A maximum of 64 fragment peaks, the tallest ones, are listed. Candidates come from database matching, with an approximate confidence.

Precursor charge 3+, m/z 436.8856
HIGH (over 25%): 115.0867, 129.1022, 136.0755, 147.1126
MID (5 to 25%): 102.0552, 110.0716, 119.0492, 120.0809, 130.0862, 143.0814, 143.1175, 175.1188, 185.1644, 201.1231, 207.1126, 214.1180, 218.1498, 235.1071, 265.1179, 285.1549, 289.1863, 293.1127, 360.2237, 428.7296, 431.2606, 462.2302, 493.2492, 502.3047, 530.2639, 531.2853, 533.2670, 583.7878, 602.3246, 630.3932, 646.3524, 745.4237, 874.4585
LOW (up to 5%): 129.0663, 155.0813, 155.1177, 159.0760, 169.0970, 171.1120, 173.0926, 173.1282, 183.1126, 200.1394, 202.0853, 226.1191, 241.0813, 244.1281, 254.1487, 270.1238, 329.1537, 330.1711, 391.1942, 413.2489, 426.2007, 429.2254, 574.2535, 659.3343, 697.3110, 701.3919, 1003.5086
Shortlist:
- AAYEEDKAAAAAK (almost certain, 99%)
Modified residues: none | Molecular formula: C56H89N15O21 | Calculated mass: 1307.6357 Da | Mass error: -0.6 ppm | Intensity explained: 71% | Bond coverage: 10 of 12 | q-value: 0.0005 | Observed mass: 1307.635 Da | Termini: one end was not made by the enzyme | Order taken from the database: K7-A8
Peaks accounted for: imm(E) = 102.0552, a_2 = 115.0867, y_1-H2O = 129.1022, y_1-NH3 = 130.0862, imm(Y) = 136.0755, b_2 = 143.0814, y_1 = 147.1126, y_2-H2O = 200.1394, y_2-NH3 = 201.1231, int(AY-CO) = 207.1126, int(AAA) = 214.1180, y_2 = 218.1498, int(AY) = 235.1071, int(DK) = 244.1281, int(YE-CO) = 265.1179, int(AAAA) = 285.1549, y_3 = 289.1863, int(YE) = 293.1127, y_4 = 360.2237, y_9-H2O++ = 428.7296, y_9-NH3++ = 429.2254, y_5 = 431.2606, y_10-H2O++ = 493.2492, y_11++ = 583.7878, y_7 = 630.3932, y_8 = 745.4237, y_9 = 874.4585, y_10 = 1003.5086

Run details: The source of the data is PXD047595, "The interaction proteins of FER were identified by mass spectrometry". Species of origin: Arabidopsis thaliana. The sample: genotype: FER-GFP transgenic; treatment: FER-GFP pull-down. Enzymatic digestion was performed using trypsin. Instrument and fragmentation method: Q Exactive Plus, HCD.